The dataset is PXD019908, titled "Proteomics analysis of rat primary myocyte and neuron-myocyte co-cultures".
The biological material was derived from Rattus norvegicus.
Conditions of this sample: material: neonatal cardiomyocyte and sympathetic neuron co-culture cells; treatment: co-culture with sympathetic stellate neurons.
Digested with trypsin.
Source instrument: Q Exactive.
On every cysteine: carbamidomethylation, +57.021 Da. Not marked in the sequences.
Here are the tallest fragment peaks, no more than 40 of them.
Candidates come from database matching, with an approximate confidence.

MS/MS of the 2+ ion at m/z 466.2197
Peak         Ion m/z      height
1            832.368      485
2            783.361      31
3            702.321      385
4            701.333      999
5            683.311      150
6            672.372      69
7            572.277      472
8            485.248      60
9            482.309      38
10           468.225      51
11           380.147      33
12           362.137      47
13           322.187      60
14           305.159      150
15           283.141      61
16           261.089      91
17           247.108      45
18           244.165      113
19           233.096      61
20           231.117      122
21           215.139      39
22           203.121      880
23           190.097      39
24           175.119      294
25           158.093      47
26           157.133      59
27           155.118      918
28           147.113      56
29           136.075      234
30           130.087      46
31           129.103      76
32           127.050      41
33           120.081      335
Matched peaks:
- y5, 701.33
- a2, 203.12
- y6, 832.37
- y4, 572.28
- Imm-F, 120.08
- y1, 175.12
- Imm-Y, 136.08
- y2-NH3, 305.16
- y5-H2O, 683.31
- b2, 231.12
- internal ME, 261.09
- internal ME-CO, 233.10
- y2, 322.19
- y3, 485.25
- y3-NH3, 468.23
- y1-NH3, 158.09
- internal ESY-H2O, 362.14
- internal ESY, 380.15
Best candidate: VMESYFR
Posterior probability: 99%
Modifications: none
Molecular formula: C42H62N10O12S
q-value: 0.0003
From protein: Prolyl 3-hydroxylase 1 (P3h1, Q9R1J8)
Protein's organism: Rattus norvegicus
Neutral mass: 930.425 Da
Order not fixed by the main ion series: none